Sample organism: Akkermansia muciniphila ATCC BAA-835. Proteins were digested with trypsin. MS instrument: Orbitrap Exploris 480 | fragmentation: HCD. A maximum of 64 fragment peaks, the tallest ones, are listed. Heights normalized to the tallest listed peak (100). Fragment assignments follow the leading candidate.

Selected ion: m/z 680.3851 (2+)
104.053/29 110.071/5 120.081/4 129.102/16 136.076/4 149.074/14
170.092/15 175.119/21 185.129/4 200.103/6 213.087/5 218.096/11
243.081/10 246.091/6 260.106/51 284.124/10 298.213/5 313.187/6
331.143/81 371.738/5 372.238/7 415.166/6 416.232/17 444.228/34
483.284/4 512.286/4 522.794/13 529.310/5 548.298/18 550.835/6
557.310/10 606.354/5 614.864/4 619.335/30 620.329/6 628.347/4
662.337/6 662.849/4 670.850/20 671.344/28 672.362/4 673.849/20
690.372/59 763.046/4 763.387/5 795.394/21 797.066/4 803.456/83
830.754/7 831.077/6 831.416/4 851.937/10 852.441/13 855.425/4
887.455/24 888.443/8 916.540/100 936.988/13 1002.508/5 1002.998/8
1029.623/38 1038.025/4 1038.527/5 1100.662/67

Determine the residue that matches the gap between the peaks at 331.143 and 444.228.
The interval measures 113.085 and matches leucine or isoleucine (L/I), residue mass 113.084.

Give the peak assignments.
916.54	y9
803.46	y8
331.14	b3
1100.66	y11
690.37	y7
260.11	b2
1029.62	y10
444.23	b4
619.34	y6
104.05	immonium M
175.12	y1
548.30	y5
416.23	a4
557.31	b5
243.08	b2-NH3
550.84	y11²⁺
246.09	int. GMG
200.10	int. QA
313.19	int. QAI
606.35	y12-NH3²⁺
298.21	int. AII
614.86	y12²⁺
185.13	int. AI

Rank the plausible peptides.
MQAIILAAGMGKR
P(correct): 99%

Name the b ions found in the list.
b2, b3, b4 and b5.

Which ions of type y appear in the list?
y1, y5, y6, y7, y8, y9, y10, y11 and y12.